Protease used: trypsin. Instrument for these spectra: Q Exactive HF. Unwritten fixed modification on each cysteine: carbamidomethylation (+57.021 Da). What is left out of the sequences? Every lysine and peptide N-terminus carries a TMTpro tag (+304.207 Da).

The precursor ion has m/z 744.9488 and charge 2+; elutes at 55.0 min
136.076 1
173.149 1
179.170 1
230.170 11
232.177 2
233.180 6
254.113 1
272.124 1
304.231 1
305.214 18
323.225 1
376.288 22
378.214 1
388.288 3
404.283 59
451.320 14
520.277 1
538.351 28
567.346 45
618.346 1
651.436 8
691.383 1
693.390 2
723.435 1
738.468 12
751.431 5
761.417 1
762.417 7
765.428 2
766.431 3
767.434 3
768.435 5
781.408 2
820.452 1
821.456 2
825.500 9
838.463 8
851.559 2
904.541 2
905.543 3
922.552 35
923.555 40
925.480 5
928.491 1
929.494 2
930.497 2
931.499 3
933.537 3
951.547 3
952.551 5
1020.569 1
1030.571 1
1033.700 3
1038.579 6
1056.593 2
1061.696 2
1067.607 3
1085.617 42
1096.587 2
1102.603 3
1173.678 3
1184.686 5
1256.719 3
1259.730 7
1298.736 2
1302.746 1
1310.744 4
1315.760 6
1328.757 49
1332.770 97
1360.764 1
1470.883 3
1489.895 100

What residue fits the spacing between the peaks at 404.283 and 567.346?
Observed difference: 163.063. Matching residue: tyrosine (Y). Residue mass: 163.063.

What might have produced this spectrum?
VYPSSLSK
Chance of being right: 99%
Not ruled out: none

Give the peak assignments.
| m/z | ion |
|---|---|
| 136.076 | Y immonium |
| 254.113 | int PSS-H2O |
| 272.124 | int PSS |
| 305.214 | intact tag |
| 376.288 | a1 |
| 404.283 | b1 |
| 451.320 | y1 |
| 538.351 | y2 |
| 567.346 | b2 |
| 651.436 | y3 |
| 723.435 | a4 |
| 738.468 | y4 |
| 751.431 | b4 |
| 820.452 | b5-H2O |
| 825.500 | y5 |
| 838.463 | b5 |
| 904.541 | y6-H2O |
| 922.552 | y6 |
| 923.555 | a6 |
| 933.537 | b6-H2O |
| 951.547 | b6 |
| 1020.569 | b7-H2O |
| 1038.579 | b7 |
| 1067.607 | y7-H2O |
| 1085.617 | y7 |